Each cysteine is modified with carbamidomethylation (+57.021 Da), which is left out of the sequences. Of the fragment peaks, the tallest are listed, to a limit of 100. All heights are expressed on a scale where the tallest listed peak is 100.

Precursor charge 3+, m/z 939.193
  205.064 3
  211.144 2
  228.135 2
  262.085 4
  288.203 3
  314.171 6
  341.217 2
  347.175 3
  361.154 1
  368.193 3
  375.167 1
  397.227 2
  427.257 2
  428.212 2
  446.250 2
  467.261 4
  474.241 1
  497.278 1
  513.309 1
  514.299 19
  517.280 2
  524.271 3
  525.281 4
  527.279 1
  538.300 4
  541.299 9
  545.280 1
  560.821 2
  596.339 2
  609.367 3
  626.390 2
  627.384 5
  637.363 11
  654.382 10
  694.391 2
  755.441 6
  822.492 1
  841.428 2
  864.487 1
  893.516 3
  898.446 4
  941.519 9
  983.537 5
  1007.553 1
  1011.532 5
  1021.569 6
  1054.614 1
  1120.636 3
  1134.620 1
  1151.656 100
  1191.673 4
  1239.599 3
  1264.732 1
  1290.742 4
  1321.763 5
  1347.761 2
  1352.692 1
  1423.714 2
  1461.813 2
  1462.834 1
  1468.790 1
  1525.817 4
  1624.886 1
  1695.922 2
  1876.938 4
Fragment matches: 288.203 (y2), 514.299 (y4), 627.384 (y5), 755.441 (y6), 941.519 (y7), 1054.614 (y8), 1151.656 (y9), 1264.732 (y10), 1321.763 (y11), 1468.790 (y12), 1525.817 (y13), 1624.886 (y14), 1695.922 (y15), 314.171 (b3), 427.257 (b4), 541.299 (b5), 654.382 (b6), 893.516 (b9), 1021.569 (b10), 1120.636 (b11), 1191.673 (b12), 1290.742 (b13), 1347.761 (b14), 609.367 (y5-H2O), 1461.813 (y13-CH4SO), 524.271 (b5-NH3), 626.390 (a6), 205.064 (internal-GM[+15.9949]), 211.144 (internal-LP), 228.135 (internal-IN), 262.085 (internal-GM[+15.9949]G), 341.217 (internal-INL), 361.154 (internal-VGM[+15.9949]G), 368.193 (internal-PAAQ), 375.167 (internal-AVGM[+15.9949]), 397.227 (internal-PLW), 428.212 (internal-AEIN), 467.261 (internal-PAAQV), 525.281 (internal-PLWQ), 538.300 (internal-PAAQVA)
Proposed peptides:
  IAEINLPAAQVAVGM[+15.9949]GIPLWQIPEIR [about even, 50%]
  IAEINLPAAQVAVGM[+15.9949]GIPLWQIPELR [about even, 50%]
The I/L forms fit the peaks equally well.
Precursor neutral mass: 2814.557 Da

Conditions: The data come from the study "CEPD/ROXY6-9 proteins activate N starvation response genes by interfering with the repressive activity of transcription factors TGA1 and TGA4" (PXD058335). Species sampled: Arabidopsis thaliana. Conditions of this sample: strain: Col-0; material: root; treatment: biotin 150 µM, 1 h; extract: streptavidin pull-down of biotinylated proteins. The peptides result from digestion with trypsin. Acquired on Q Exactive HF. Processing: isotope clusters collapsed and converted to charge 1; other peaks left as measured.